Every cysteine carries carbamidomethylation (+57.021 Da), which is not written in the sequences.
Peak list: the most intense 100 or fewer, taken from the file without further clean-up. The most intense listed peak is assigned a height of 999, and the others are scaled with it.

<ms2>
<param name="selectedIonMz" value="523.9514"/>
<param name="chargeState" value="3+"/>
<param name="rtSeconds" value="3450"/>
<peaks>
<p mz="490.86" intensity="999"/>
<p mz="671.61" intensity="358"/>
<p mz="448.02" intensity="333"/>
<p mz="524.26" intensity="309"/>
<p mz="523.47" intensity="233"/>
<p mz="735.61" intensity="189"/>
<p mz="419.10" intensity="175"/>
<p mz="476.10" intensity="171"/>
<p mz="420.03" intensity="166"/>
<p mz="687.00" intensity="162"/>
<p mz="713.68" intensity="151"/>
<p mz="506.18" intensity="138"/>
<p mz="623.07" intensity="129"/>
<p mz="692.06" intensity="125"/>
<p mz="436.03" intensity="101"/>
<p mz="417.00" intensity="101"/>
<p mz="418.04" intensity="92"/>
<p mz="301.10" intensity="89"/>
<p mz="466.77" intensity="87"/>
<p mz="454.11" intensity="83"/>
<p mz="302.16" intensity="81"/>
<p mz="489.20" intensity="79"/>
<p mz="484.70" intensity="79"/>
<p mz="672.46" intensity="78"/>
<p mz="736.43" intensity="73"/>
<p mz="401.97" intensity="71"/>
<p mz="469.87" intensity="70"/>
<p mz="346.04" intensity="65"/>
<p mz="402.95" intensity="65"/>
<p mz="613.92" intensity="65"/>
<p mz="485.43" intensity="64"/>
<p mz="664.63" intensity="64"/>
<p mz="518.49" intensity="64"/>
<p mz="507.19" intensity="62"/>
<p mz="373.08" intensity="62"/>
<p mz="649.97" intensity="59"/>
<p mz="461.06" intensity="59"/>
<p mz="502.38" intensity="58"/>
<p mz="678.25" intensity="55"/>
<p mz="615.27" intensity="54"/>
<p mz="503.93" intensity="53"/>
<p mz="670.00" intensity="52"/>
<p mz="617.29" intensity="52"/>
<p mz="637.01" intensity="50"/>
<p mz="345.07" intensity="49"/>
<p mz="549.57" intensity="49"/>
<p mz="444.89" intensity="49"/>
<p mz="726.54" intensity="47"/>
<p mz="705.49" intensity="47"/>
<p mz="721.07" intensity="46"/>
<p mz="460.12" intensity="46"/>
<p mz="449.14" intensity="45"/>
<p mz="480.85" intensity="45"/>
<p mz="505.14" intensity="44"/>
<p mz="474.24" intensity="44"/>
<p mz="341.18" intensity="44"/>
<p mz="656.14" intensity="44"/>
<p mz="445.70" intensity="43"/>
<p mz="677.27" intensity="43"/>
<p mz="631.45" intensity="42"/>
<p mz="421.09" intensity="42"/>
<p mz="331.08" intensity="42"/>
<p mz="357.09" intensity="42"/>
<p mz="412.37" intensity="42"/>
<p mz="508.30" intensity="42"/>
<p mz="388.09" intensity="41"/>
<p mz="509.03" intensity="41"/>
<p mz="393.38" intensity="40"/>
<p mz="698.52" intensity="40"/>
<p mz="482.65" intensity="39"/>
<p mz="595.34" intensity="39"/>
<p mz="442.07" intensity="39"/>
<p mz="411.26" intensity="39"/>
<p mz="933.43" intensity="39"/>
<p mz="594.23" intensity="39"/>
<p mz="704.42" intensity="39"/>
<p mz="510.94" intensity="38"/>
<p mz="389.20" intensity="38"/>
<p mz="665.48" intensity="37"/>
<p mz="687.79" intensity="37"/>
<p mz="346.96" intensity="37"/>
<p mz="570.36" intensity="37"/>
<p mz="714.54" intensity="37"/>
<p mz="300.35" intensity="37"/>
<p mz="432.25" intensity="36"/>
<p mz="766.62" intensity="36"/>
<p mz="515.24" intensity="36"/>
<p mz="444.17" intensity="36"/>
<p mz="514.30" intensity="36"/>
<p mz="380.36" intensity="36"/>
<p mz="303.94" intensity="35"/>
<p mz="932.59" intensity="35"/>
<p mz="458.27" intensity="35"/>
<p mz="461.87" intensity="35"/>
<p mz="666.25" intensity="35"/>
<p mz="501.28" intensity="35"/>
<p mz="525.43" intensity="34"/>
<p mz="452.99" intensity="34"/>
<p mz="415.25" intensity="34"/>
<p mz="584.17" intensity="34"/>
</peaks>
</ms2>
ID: KITRTSFLDDAFR 0.95
Modifications: none; Chemical formula: C70H112N20O21; Precursor mass error: +0.8 ppm; Intensity explained: 3%; Bonds covered: 2 of 12; Residues the ladder does not order: K1-L8, D9-A11, F12-R13
Assignments: 623.07 y5; 417.00 b11^3+

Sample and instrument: The sample analysed here came from Homo sapiens. The sample: strain: NCM460; material: colonic epithelial cells; treatment: none (untreated); medium: M3Base medium with 10% FBS. Enzyme used for proteolysis: trypsin. Spectra were recorded on Orbitrap Fusion using HCD fragmentation. Low-resolution MS/MS; allow 0.5 m/z on fragment masses.